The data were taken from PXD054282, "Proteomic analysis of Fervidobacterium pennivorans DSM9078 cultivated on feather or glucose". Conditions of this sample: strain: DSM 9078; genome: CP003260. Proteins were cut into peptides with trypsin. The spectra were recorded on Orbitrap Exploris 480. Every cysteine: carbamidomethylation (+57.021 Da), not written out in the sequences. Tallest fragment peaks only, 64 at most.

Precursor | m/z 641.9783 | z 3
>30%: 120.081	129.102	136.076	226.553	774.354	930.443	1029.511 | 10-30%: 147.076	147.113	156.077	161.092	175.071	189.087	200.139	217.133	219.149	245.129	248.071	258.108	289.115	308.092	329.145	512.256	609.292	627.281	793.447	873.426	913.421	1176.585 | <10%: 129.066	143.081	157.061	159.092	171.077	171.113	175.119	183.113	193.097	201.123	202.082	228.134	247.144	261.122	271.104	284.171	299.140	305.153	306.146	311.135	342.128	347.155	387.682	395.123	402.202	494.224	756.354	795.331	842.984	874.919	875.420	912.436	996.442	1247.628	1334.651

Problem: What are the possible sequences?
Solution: SSNLSTSAFVGVFDGNGHK (confident, 99%)

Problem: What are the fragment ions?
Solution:
mz,ion
930.443,y9
120.081,imm. F
774.354,y7
1029.511,y10
129.102,y1-H2O
512.256,y5
1176.585,y11
289.115,b3
147.076,a2
627.281,y6
200.139,int(NL-CO)
175.071,b2
161.092,int(ST-CO)
873.426,y8
189.087,int(ST)
913.421,y9-NH3
147.113,y1
219.149,int(FV-CO)
228.134,int(NL)
875.420,y17++
306.146,int(SAF)
912.436,y9-H2O
202.082,int(SN)
171.077,int(ST-H2O)
347.155,int(STSA)
756.354,y7-H2O
261.122,a3
284.171,y2
1334.651,y13
387.682,y7++
157.061,b2-H2O
201.123,int(LS)
183.113,int(LS-H2O)
402.202,b4
1247.628,y12
271.104,b3-H2O
247.144,int(FV)

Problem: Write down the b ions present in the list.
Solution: b2, b3 and b4.